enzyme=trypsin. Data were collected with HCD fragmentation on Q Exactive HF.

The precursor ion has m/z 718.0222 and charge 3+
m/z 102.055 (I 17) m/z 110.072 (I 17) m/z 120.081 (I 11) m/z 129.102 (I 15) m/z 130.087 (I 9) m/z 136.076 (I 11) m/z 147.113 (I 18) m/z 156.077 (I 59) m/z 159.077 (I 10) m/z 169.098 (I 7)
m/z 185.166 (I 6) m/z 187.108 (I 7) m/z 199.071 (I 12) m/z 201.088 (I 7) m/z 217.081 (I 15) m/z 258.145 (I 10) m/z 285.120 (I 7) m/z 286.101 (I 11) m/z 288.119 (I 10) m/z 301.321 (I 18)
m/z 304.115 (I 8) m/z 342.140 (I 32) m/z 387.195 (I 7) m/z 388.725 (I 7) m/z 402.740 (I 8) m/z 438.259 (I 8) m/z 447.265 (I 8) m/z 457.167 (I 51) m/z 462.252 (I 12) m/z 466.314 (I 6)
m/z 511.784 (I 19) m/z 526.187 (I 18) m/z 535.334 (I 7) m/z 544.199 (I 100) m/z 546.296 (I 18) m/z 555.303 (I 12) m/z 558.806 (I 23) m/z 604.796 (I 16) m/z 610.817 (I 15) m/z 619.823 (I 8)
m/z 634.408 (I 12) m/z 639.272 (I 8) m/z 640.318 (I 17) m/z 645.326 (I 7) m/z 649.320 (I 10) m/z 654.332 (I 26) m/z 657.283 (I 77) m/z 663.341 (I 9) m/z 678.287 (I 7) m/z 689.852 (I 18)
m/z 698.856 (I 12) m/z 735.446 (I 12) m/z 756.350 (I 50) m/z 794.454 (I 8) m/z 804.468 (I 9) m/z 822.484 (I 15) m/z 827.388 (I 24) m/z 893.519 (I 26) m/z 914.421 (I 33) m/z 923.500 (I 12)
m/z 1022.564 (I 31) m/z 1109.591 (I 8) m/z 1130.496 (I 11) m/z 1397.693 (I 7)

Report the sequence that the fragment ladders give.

The neutral mass calculated from the precursor m/z 718.0222 and charge 3+ is 2151.045 Da.

y series (read from the C-terminus; start 19.018, water plus a proton):
y1 156.077: +137.059 = H
y2 285.120: +129.043 = E
y3 342.140: +57.020 = G
y4 457.167: +115.027 = D
y5 544.199: +87.032 = S
y6 657.283: +113.084 = L/I
y7 756.350: +99.067 = V
y8 827.388: +71.038 = A
y9 914.421: +87.033 = S
y11 1130.496: +216.075 = a gap (could be C + L/I, or D + T, or E + S, in either order)
Subtracting the last y ion from MH+: 1021.56 = a gap, not read here

From a start of one proton (1.007), the b ions read from the N-terminal end:
b 466.314: +465.307 = a gap, not read here
b 634.408: +168.094 = a gap (could be A + P, in either order)
b 735.446: +101.038 = T
b 822.484: +87.038 = S
b 893.519: +71.035 = A
b 1022.564: +129.045 = E
b 1109.591: +87.027 = S

Across the two ladders, b 1109.591 to the complement of y 914.421: 129.05 = E

These steps get as far as [465.307][168.094]TSAESESAVLSDGEH, leaving the gaps open. Read L as L or I.

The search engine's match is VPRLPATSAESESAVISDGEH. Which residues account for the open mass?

Gap 465.307 -> VPRL (465.306)
Gap 168.094 -> PA (168.090)
Peptide mass: 2151.044 Da (calculated).

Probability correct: 99%
Matched peaks: imm. E (102.06), imm. H (110.07), y1 (156.08), int(SA) (159.08), int(PA) (169.10), int(ES-18) (199.07), int(AE) (201.09), int(ES) (217.08), int(SAV) (258.15), y2 (285.12), int(SES-18) (286.10), int(SAE) (288.12), int(SES) (304.12), y3 (342.14), b8-18(2+) (402.74), b9-18(2+) (438.26), b9(2+) (447.27), y4 (457.17), b4 (466.31), b10(2+) (511.78), y5-18 (526.19), int(PRLPA) (535.33), y5 (544.20), b11-18(2+) (546.30), b11(2+) (555.30), b12-18(2+) (610.82), b12(2+) (619.82), b6 (634.41), y6-18 (639.27), b13-18(2+) (654.33), y6 (657.28), b13(2+) (663.34), b14-18(2+) (689.85), b14(2+) (698.86), b7 (735.45), y7 (756.35), b8-18 (804.47), b8 (822.48), y8 (827.39), b9 (893.52), y9 (914.42), b10 (1022.56), b11 (1109.59), y11 (1130.50)